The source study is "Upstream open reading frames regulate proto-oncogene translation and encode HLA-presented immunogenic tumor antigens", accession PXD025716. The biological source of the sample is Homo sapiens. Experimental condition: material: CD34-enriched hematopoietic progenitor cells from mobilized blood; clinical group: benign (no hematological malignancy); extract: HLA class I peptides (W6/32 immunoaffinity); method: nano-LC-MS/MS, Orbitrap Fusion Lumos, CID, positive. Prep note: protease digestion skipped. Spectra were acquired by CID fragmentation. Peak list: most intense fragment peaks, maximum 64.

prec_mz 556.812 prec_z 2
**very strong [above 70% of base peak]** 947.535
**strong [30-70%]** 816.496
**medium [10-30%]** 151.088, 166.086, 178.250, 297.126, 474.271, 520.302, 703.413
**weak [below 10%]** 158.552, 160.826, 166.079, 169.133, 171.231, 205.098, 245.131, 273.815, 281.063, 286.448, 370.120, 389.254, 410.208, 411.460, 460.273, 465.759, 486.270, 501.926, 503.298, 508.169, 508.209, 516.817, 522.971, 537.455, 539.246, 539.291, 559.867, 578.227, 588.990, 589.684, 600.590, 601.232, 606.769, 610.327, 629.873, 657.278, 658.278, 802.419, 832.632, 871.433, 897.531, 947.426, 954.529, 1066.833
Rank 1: KIFNSILMF
Certainty: confident
Alternative assignments: none
Bonds covered: 6 of 8; Protein match: Lethal(3)malignant brain tumor-like protein 3 (L3MBTL3, Q96JM7); Taxon: Homo sapiens; Measured neutral mass: 1111.609 Da
Ion assignments: 166.086 [y1+], 245.131 [internal-LM], 297.126 [y2+], 389.254 [b3+], 410.208 [y3+], 465.759 [b8-NH3++], 474.271 [b8++], 486.270 [b4-NH3+], 503.298 [b4+], 610.327 [y5+], 703.413 [b6+], 816.496 [b7+], 871.433 [y7+], 947.535 [b8+]